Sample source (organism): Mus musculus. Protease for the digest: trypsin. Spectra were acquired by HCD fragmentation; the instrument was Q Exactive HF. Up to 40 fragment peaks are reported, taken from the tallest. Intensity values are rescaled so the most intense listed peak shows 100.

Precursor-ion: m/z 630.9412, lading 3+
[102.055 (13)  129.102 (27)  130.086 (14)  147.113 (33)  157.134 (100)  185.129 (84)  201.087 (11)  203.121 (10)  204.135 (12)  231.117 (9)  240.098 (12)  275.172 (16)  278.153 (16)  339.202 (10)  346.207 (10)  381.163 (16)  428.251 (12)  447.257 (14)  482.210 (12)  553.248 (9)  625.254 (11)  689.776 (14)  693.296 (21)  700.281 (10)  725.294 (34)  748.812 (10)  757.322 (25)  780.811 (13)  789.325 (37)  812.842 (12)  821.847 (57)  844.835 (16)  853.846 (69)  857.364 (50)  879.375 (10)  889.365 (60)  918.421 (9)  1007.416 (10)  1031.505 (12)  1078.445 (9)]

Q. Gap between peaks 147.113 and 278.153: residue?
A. Measured gap 131.040 versus residue mass 131.040: a match to methionine (M).

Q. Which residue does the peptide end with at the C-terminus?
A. Residue: lysine (K).

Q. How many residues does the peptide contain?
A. 16 residues.

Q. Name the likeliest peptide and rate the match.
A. LAEQAERYDDM(+15.99)ATCMK
P(correct): 0.99

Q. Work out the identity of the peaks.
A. E immonium (102.055), y1-H2O (129.102), y1-NH3 (130.086), y1 (147.113), a2 (157.134), b2 (185.129), int. AE (201.087), y2 (278.153), y3 (381.163), y4 (482.210), y5 (553.248), y10 2+ (625.254), y11 2+ (689.776), y12-CH4SO 2+ (693.296), y6 (700.281), y12 2+ (725.294), y13-CH4SO 2+ (757.322), y13-NH3 2+ (780.811), y13 2+ (789.325), y14-CH4SO 2+ (821.847), y14-H2O 2+ (844.835), y14 2+ (853.846), y15-CH4SO 2+ (857.364), y15 2+ (889.365)